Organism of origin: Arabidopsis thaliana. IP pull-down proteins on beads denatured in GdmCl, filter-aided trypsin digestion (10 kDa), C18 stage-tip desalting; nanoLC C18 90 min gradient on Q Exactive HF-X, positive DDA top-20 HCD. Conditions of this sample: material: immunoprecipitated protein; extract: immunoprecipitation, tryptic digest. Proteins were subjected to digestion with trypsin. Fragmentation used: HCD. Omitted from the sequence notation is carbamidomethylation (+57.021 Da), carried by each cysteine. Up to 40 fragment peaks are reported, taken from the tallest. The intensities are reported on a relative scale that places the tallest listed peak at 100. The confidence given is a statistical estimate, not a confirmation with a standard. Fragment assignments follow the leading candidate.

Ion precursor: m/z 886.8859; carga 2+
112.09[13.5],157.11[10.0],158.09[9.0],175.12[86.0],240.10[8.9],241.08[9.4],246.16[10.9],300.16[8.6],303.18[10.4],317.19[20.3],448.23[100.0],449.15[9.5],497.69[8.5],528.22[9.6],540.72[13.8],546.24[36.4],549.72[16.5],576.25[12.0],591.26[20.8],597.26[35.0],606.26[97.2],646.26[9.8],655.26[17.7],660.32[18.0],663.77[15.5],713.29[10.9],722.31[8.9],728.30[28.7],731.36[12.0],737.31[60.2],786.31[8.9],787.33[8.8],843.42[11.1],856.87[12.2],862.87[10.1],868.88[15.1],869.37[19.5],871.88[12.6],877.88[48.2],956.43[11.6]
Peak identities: 175.12 = y1, 246.16 = y2, 317.19 = y3, 448.23 = y4, 660.32 = y6, 731.36 = y7, 663.77 = y12++, 737.31 = y13++, 300.16 = b3, 713.29 = b6, 157.11 = y1-H2O, 158.09 = y1-NH3, 546.24 = y5-NH3, 956.43 = y9-NH3, 655.26 = y12-NH3++, 728.30 = y13-H2O++, 786.31 = y14-NH3++, 877.88 = precursor-H2O++, 112.09 = imm R-NH3
Peptide: IADFDLSNQAPDMAAR with a potassium ion in place of a proton (+37.956 Da) (unlocalised) (0.90)